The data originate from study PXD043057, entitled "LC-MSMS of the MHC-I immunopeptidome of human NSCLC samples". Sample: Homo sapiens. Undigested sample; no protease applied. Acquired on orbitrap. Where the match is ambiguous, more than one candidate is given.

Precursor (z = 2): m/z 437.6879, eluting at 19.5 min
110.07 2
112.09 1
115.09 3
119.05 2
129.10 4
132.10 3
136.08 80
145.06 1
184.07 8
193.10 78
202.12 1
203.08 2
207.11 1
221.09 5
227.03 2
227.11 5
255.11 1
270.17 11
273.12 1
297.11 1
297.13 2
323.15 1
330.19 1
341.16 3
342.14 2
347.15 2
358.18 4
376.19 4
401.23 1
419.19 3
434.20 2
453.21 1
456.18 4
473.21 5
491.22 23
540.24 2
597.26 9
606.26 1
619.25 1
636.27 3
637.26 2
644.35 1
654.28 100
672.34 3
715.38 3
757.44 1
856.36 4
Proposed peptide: GYGGSRDY (99%)
Modifications: none; Calculated mass: 873.3617 Da; Protein: Cold-inducible RNA-binding protein (CIRBP, Q14011); Residues: 134-141; Protein's organism: Homo sapiens; Precursor neutral mass: 873.361 Da; Order taken from the database: G1-Y2
Matched peaks: 297.11: y2, 453.21: y3, 540.24: y4, 597.26: y5, 654.28: y6, 221.09: b2, 347.15: b7²⁺, 636.27: y6-H2O, 637.26: y6-NH3, 203.08: b2-H2O, 193.10: a2, 145.06: internal-GS, 358.18: internal-GGSR, 112.09: immonium R-NH3, 136.08: immonium Y